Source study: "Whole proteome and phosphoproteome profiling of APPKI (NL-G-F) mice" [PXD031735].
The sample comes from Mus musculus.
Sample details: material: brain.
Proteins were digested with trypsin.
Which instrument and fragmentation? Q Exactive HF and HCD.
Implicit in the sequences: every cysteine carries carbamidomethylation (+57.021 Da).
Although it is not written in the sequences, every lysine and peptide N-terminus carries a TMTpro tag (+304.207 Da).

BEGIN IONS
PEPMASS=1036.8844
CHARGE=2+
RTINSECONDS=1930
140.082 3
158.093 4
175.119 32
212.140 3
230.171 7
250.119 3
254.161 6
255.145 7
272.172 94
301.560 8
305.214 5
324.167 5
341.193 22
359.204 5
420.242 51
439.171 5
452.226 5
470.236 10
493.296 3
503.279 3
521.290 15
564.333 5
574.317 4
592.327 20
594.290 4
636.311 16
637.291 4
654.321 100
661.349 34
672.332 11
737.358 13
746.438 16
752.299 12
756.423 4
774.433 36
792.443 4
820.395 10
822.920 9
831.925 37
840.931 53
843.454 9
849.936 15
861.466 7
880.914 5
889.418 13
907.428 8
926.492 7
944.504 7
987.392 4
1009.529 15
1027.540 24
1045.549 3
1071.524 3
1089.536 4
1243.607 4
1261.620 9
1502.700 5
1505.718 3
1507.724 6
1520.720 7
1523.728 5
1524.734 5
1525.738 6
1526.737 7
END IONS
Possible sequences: {"DTASLS[Phospho]T[Phospho]T[Phospho]PSES[Phospho]PR": 0.60, "DTAS[Phospho]LST[Phospho]T[Phospho]PSES[Phospho]PR": 0.30}
Protein match: Gephyrin (Gphn, Q8BUV3)
Interpreted peaks for the first candidate:
y6-H3PO4	654.321
y2	272.172
b1	420.242
b5-H2O	774.433
b4-H2O	661.349
y1	175.119
y3-H3PO4	341.193
b3	592.327
b2	521.290
y6	752.299
y4-H3PO4	470.236
b6-H3PO4	861.466
y2-NH3	255.145
y2-H2O	254.161
y3	439.171
cleaved tag	305.214
a3	564.333
b3-H2O	574.317
y1-NH3	158.093
b5	792.443
a2	493.296
b2-H2O	503.279